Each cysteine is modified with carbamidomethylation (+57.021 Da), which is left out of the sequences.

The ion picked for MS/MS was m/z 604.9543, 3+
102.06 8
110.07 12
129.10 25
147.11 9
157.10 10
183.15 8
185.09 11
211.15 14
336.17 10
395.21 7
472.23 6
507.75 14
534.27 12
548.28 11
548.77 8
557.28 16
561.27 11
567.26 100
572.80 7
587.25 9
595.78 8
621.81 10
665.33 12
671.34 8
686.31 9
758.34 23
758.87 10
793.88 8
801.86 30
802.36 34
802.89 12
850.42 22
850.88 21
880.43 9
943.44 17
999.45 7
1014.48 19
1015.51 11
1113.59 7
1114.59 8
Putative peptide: IPSGESEVAGGASHSSGQR
Probability: 90%
PTMs: none
Molecular formula: C72H117N25O30
Monoisotopic mass: 1811.8398 Da
Intensity explained: 63%
Cleavages seen: 10 of 18
Protein: Synemin (SYNM, O15061)
Residues: 1075-1093
Protein's organism: Homo sapiens
Precursor neutral mass: 1811.841 Da
Order taken from the database: S3-E5, G10-A12, S15-R19
What each peak is:
102.06 8 imm E
110.07 12 imm H
129.10 25 unknown
147.11 9 unknown
157.10 10 unknown
183.15 8 a2
185.09 11 unknown
211.15 14 b2
336.17 10 y6^2+
395.21 7 unknown
472.23 6 y10^2+
507.75 14 y11^2+
534.27 12 y5
548.28 11 y12-H2O^2+
548.77 8 y12-NH3^2+
557.28 16 y12^2+
561.27 11 unknown
567.26 100 y18^3+
572.80 7 unknown
587.25 9 unknown
595.78 8 unknown
621.81 10 y13^2+
665.33 12 y14^2+
671.34 8 y6
686.31 9 unknown
758.34 23 y7
758.87 10 unknown
793.88 8 unknown
801.86 30 y17^2+
802.36 34 y17^2+ M+1
802.89 12 unknown
850.42 22 unknown
850.88 21 unknown
880.43 9 unknown
943.44 17 y10
999.45 7 unknown
1014.48 19 y11
1015.51 11 unknown
1113.59 7 unknown
1114.59 8 unknown

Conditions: Organism of origin: Homo sapiens. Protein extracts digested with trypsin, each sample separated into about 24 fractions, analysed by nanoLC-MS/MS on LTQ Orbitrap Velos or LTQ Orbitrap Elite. Peptide fragmentation: HCD.